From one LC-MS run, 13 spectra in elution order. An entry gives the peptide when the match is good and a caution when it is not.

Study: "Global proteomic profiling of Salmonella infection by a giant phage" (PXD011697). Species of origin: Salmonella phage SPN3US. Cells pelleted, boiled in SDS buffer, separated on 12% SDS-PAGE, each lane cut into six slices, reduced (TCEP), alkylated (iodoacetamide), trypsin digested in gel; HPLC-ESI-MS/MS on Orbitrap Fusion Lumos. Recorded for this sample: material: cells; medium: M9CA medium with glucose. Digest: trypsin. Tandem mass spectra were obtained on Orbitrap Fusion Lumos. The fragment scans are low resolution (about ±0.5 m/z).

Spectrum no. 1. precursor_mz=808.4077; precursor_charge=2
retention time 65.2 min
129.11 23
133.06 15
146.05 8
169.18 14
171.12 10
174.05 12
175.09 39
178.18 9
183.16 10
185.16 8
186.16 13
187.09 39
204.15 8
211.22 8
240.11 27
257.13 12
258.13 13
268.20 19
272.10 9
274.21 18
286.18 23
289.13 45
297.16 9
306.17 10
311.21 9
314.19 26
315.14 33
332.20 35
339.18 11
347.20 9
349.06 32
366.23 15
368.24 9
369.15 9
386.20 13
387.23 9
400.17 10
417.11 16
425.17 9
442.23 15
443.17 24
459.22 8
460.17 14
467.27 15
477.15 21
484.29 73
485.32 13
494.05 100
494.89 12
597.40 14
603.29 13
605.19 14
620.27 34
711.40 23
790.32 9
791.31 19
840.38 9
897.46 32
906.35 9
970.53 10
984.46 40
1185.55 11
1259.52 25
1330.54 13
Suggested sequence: EGVAGW[Dioxidation]SGENLPLVR
ID confidence: 90%
Next best: none
Modifications: dioxidation on W6
Fragment matches:
175.09 y1 +R
274.21 y2 +V
387.23 y3 +L
484.29 y4 +P
597.40 y5 +L
711.40 y6 +N
840.38 y7 +E
897.46 y8 +G
984.46 y9 +S
1259.52 y11 +GW[Dioxidation]
1330.54 y12 +A
187.09 b2 +EG
286.18 b3 +V
257.13 y2-NH3
185.16 y3-H2O++
467.27 y4-NH3
1185.55 y10-NH3
339.18 b4-H2O
258.13 a3
386.20 a5
485.32 y4 iso1

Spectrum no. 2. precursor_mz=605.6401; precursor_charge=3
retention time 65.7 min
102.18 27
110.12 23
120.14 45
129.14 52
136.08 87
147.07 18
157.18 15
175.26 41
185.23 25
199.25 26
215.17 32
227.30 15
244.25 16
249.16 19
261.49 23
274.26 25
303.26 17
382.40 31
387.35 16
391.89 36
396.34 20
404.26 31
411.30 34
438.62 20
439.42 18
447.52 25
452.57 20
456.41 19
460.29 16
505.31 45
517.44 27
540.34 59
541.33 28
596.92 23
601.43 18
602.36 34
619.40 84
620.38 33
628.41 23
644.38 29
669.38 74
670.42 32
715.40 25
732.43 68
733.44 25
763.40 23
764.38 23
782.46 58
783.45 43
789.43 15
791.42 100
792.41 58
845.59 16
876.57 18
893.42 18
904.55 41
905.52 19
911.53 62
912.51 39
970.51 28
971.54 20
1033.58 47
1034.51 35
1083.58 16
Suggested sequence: SSERPSFIELEEHVR
ID confidence: 99%
Next best: none
Modifications: none
Fragment matches:
175.26 y1 +R
274.26 y2 +V
411.30 y3 +H
540.34 y4 +E
669.38 y5 +E
782.46 y6 +L
911.53 y7 +E
456.41 y7++
460.29 b4
644.38 b6 +PS
791.42 b7 +F
396.34 b7++
904.55 b8 +I
1033.58 b9 +E
517.44 b9++
387.35 b7-H2O++
147.07 a2
157.18 y1-H2O or b2-H2O
110.12 immonium H
120.14 immonium F
541.33 y4 iso1
670.42 y5 iso1
792.41 b7 iso1
905.52 b8 iso1
912.51 y7 iso1
1034.51 b9 iso1

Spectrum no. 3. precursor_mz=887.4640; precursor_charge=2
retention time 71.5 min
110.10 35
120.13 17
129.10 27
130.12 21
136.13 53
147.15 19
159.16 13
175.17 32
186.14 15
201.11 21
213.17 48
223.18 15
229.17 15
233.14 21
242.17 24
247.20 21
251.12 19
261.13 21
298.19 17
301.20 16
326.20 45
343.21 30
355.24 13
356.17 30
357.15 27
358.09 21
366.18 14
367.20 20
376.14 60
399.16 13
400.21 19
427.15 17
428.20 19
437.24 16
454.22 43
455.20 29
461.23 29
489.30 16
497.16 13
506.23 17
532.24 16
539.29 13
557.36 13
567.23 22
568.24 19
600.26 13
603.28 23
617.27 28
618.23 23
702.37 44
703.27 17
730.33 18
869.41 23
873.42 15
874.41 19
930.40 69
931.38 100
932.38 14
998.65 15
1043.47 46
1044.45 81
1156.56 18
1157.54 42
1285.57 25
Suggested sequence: YPDLQIIGGN[Deamidated]VATGAGAR
ID confidence: 95%
Next best: none
Modifications: deamidation on N10
Fragment matches:
175.17 y1 +R
532.24 y6
603.28 y7 +A
702.37 y8 +V
874.41 y10 +GN[Deamidated]
931.38 y11 +G
1044.45 y12 +I
1157.54 y13 +I
1285.57 y14 +Q
261.13 b2 +YP
376.14 b3 +D
489.30 b4 +L
617.27 b5 +Q
730.33 b6 +I
229.17 y2-NH3
356.17 y4-H2O
600.26 b5-NH3
233.14 a2
461.23 a4
703.27 y8 iso1
932.38 y11 iso1

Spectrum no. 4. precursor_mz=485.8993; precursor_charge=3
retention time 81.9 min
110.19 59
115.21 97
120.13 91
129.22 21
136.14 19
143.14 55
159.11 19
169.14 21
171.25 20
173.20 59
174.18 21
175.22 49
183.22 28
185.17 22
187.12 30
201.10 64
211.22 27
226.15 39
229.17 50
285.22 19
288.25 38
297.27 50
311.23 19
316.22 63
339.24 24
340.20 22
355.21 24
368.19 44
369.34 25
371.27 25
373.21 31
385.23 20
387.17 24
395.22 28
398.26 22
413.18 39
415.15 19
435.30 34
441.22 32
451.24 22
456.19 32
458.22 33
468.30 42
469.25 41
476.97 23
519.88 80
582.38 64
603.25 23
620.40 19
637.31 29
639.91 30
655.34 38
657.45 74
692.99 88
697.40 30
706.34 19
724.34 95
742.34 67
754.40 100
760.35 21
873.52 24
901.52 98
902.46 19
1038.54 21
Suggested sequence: AAGW[Dioxidation]HFGDFFLR
ID confidence: 90%
Next best: none
Modifications: dioxidation on W4
Fragment matches:
175.22 y1 +R
288.25 y2 +L
435.30 y3 +F
582.38 y4 +F
697.40 y5 +D
754.40 y6 +G
901.52 y7 +F
451.24 y7++
1038.54 y8 +H
519.88 y8++
657.45 y10++ +GW[Dioxidation]
692.99 y11++ +A
143.14 b2 +AA
371.27 b7-H2O++
115.21 a2
110.19 immonium H
120.13 immonium F
902.46 y7 iso1

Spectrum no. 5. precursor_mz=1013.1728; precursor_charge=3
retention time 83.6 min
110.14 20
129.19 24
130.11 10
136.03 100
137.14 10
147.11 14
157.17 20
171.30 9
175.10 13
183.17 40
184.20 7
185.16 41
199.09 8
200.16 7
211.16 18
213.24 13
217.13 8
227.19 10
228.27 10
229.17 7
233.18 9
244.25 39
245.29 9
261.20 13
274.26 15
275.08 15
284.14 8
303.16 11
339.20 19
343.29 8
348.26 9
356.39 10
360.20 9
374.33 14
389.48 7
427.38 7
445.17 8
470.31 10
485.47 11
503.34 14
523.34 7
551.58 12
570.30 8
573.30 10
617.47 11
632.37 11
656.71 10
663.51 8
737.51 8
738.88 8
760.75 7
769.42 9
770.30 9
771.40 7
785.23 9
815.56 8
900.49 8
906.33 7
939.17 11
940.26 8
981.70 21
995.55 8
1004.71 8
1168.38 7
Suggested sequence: IAYPIQYDNAHLTPEGSGW[Dioxidation]FIEEVKK
ID confidence: 35%
Next best: none
Fragment matches:
147.11 y1 +K
275.08 y2 +K
374.33 y3 +V
503.34 y4 +E
632.37 y5 +E
769.42 y13++
185.16 b2 +IA
348.26 b3 +Y
445.17 b4 +P
427.38 b4-H2O
157.17 a2
110.14 immonium H
136.03 immonium Y

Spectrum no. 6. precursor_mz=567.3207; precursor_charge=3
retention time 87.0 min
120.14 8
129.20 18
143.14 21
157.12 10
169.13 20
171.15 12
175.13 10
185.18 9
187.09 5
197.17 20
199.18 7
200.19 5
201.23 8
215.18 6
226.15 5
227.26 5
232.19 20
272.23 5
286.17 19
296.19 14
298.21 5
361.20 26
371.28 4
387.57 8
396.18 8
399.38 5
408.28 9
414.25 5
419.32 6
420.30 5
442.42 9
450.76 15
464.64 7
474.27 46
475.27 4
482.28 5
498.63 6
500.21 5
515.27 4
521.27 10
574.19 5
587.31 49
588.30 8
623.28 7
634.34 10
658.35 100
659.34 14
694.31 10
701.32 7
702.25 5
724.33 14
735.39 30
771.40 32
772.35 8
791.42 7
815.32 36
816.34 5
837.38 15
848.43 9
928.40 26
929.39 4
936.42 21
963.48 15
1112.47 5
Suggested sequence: not identified

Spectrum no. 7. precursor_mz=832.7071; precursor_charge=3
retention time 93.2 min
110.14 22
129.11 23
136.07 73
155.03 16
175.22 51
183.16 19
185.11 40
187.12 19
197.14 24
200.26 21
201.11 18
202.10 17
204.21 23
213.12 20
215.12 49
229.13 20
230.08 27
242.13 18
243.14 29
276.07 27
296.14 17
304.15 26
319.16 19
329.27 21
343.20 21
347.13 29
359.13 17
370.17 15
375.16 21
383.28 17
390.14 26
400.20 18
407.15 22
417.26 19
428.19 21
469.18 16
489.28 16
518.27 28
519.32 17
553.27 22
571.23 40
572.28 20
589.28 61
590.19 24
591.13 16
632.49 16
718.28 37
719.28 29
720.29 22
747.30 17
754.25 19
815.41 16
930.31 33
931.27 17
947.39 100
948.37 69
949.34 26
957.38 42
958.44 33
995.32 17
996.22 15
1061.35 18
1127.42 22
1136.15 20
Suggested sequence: ELAGW[Dioxidation]MC[Carbamidomethyl]DVLDNINDEATIER
ID confidence: 50%
Next best: ELAGWM[Dioxidation]C[Carbamidomethyl]DVLDNINDEATIER [35%]
Fragment matches (first sequence):
175.22 y1 +R
304.15 y2 +E
417.26 y3 +I
518.27 y4 +T
718.28 y6 +EA
947.39 y8 +ND
1127.42 y19++
243.14 b2 +EL
995.32 b8
400.20 y3-NH3
815.41 y7-H2O
296.14 b3-H2O
571.23 b5-H2O
215.12 a2
343.20 a4
589.28 y5 or b5
948.37 y8 iso1

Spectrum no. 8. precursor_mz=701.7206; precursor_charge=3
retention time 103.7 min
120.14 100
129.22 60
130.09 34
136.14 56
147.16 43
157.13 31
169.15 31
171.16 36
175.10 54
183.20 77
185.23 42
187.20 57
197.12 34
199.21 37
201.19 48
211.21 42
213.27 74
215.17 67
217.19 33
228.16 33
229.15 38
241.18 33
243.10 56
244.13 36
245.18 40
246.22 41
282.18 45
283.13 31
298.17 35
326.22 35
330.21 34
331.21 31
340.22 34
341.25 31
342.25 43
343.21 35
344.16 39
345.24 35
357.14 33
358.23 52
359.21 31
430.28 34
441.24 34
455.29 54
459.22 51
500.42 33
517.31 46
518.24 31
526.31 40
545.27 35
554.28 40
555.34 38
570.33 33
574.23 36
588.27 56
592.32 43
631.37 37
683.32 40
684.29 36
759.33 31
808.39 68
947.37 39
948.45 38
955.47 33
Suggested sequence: LRDVAKIELGGENYDVIAK
ID confidence: 30%
Next best: VILPYSTAEGGNKGIDIAGAR selected as M+1 [10%]
Fragment matches (first sequence):
147.16 y1 +K
430.28 y4 +VIA
545.27 y5 +D
683.32 b6
357.14 a3
136.14 immonium Y

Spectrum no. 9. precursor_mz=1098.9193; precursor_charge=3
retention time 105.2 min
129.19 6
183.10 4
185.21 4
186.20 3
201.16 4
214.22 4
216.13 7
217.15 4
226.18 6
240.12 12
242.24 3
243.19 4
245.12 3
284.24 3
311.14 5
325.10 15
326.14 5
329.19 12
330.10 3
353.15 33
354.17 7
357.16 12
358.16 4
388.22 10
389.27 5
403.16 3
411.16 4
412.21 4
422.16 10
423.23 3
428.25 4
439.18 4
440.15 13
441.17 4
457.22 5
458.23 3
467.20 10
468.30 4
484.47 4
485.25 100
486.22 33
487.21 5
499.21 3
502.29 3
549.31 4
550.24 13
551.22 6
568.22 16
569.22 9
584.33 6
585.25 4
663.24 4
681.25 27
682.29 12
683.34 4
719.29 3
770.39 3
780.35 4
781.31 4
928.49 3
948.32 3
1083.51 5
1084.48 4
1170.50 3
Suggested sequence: [Glu->pyro-Glu]-EQISQLVAQYANEALSPKPFVAGTSVVPPSGK
ID confidence: 40%
Next best: none
Fragment matches:
388.22 y4
485.25 y5 +P
243.19 y5++
584.33 y6 +V
770.39 y8 +SV
928.49 y10 +GT
240.12 b2 +[Glu->pyro-Glu]-EQ
353.15 b3 +I
440.15 b4 +S
568.22 b5 +Q
681.25 b6 +L
780.35 b7 +V
467.20 y5-H2O
422.16 b4-H2O
550.24 b5-H2O
325.10 a3
412.21 a4
354.17 b3 iso1
441.17 b4 iso1
486.22 y5 iso1
682.29 b6 iso1

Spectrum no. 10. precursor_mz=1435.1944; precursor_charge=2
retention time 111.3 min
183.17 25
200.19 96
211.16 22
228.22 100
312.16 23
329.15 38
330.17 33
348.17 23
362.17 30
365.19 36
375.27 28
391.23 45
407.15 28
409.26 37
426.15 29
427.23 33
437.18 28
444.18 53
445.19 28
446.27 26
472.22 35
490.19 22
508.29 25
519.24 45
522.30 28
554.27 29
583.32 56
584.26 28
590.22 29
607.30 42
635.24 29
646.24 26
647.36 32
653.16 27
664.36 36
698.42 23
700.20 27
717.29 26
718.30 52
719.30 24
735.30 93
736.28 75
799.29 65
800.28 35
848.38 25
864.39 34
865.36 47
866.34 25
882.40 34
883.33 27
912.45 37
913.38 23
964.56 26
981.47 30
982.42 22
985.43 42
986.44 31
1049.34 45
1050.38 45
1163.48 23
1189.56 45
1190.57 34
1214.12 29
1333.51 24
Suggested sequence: NLTDYGAFVDLGGVDGLLHITDM[Oxidation]AW[Dioxidation]K
ID confidence: 90%
Next best: none
Modifications: oxidation on M23 and dioxidation on W25
Fragment matches:
365.19 y2 +W[Dioxidation]K
583.32 y4 +M[Oxidation]A
698.42 y5 +D
799.29 y6 +T
912.45 y7 +I
1049.34 y8 +H
228.22 b2 +NL
329.15 b3 +T
444.18 b4 +D
607.30 b5 +Y
664.36 b6 +G
735.30 b7 +A
882.40 b8 +F
981.47 b9 +V
348.17 y2-NH3
211.16 b2-NH3
312.16 b3-NH3
426.15 b4-H2O
427.23 b4-NH3
590.22 b5-NH3
646.24 b6-H2O
647.36 b6-NH3
717.29 b7-H2O
718.30 b7-NH3
864.39 b8-H2O
865.36 b8-NH3
964.56 b9-NH3
200.19 a2
584.26 y4 iso1
719.30 b7-NH3 iso1
800.28 y6 iso1
866.34 b8-NH3 iso1
913.38 y7 iso1
982.42 b9 iso1

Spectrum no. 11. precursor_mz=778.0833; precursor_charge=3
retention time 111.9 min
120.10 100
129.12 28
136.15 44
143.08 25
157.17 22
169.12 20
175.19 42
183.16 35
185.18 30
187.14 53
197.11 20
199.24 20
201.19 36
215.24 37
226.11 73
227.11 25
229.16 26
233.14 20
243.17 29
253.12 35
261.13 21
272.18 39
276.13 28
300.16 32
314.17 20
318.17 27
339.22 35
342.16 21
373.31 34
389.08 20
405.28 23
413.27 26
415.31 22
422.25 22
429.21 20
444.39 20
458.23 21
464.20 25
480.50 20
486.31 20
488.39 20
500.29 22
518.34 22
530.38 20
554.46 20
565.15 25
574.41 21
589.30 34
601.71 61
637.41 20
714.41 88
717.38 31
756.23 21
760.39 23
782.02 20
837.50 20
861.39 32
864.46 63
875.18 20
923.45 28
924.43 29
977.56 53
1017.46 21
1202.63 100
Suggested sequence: VW[Dioxidation]LSAQSGVGIPQLFQALTER
ID confidence: 85%
Next best: none
Modifications: dioxidation on W2
Fragment matches:
175.19 y1 +R
405.28 y3 +TE
518.34 y4 +L
864.46 y7 +FQA
977.56 y8 +L
1202.63 y10 +PQ
601.71 y10++
318.17 b2 +VW[Dioxidation]
861.39 b8
1017.46 b10 +VG
157.17 y1-H2O
300.16 b2-H2O
413.27 b3-H2O
589.30 y5 or b5
717.38 y6 or b6
120.10 immonium F

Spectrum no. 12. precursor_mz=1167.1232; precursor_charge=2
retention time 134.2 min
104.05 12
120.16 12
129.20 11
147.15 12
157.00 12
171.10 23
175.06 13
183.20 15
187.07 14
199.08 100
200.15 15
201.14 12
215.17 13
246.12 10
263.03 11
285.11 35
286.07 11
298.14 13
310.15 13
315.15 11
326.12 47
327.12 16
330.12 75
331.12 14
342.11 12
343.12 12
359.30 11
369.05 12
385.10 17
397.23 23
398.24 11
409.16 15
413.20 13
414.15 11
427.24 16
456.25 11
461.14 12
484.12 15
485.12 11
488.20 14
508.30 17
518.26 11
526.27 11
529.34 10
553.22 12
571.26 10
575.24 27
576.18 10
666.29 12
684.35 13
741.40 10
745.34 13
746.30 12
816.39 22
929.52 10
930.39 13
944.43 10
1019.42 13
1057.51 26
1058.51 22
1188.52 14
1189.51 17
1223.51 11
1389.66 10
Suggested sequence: VVMMPLDASSLMGAIAGISELVK selected as M+1
ID confidence: 99%
Next best: none
Modifications: none
Fragment matches:
147.15 y1 +K
246.12 y2 +V
359.30 y3 +L
488.20 y4 +E
575.24 y5 +S
745.34 y7 +GI
816.39 y8 +A
929.52 y9 +I
1057.51 y11 +GA
529.34 y11++
1188.52 y12 +M
199.08 b2 +VV
330.12 b3 +M
461.14 b4 +M
944.43 b9
342.11 y3-NH3
171.10 a2
104.05 immonium M
576.18 y5 iso1
1058.51 y11 iso1

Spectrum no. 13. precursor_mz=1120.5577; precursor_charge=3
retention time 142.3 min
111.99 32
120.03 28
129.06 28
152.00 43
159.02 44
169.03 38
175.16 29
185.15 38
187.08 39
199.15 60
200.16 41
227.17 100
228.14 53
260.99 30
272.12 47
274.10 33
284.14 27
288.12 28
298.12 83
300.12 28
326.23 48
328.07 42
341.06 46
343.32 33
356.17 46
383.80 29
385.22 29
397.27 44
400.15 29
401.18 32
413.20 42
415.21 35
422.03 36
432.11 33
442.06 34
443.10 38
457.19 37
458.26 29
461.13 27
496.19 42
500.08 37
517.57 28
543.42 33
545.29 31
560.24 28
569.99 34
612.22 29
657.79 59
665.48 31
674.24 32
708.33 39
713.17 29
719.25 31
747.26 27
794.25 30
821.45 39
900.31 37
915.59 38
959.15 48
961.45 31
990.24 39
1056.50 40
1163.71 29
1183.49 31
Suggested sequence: ILAIDTATEAC[Carbamidomethyl]SVALWNNGTINAHFELC[Carbamidomethyl]PR selected as M+2
ID confidence: 75%
Next best: ILAIDTATEAC[Carbamidomethyl]SVALWNN[Deamidated]GTINAHFELC[Carbamidomethyl]PR selected as M+1 [5%]
Fragment matches (first sequence):
175.16 y1 +R
272.12 y2 +P
432.11 y3 +C[Carbamidomethyl]
545.29 y4 +L
674.24 y5 +E
821.45 y6 +F
1056.50 y18++
227.17 b2 +IL
298.12 b3 +A
400.15 b8++
915.59 b17++
199.15 a2
120.03 immonium F
159.02 immonium W